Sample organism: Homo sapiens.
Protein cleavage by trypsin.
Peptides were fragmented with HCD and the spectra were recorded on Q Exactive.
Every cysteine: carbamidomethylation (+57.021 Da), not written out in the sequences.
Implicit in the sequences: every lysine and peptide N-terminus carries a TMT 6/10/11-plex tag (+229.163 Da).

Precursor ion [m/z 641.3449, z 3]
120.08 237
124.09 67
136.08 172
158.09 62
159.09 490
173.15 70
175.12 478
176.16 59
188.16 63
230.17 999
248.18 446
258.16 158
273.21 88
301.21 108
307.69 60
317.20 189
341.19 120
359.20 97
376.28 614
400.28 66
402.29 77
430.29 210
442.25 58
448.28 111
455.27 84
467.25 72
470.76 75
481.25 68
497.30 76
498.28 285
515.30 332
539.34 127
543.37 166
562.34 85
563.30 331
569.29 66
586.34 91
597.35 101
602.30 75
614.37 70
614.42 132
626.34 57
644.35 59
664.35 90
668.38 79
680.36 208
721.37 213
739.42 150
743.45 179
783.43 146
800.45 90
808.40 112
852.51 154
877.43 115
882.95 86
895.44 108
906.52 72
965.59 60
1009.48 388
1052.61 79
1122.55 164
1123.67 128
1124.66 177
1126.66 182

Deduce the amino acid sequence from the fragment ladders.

Neutral mass 1921.013 Da (precursor m/z 641.3449, 3+).

y-ion series, C-terminus onward, starting at 19.018 (water plus a proton):
y1 175.12: +156.10 = R
y? 515.30: +340.18 = residues left unassigned
y? 614.37: +99.07 = V
y? 800.45: +186.08 = W
The last y ion falls 1121.57 short of MH+, which corresponds to residues left unassigned

Start at 1.007 (a proton) and follow the b series from the N-terminus:
b1 301.21: +300.20 = A with the terminal +229.16
b2 448.28: +147.07 = F
b3 563.30: +115.02 = D
b4 664.35: +101.05 = T
b5 721.37: +57.02 = G
b6 808.40: +87.03 = S
b7 895.44: +87.04 = S
b8 1009.48: +114.04 = N
b9 1122.55: +113.07 = L/I

Sequence with mass gaps: AFDTGSSNLWV[340.18 Da]R. I and L are not distinguished.

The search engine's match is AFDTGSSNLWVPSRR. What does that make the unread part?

- PSR: calculated 340.186, observed 340.18
Peptide mass: 1921.001 Da (calculated).

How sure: probable
Interpreted peaks: tag ion 230.17; W immonium 159.09; y1 175.12; b8 1009.48; y4 515.30; b3 563.30; y4-NH3 498.28; F immonium 120.08; b5 721.37; y12++ 680.36; b9 1122.55; y4++ 258.16; y6-NH3 783.43; int(PSR) 341.19; b7-H2O 877.43; b6 808.40; b2 448.28; b7 895.44; b1 301.21; y5-NH3 597.35; y6 800.45; b4 664.35; a1 273.21; y4-H2O 497.30; y5 614.37; y1-NH3 158.09; y5++ 307.69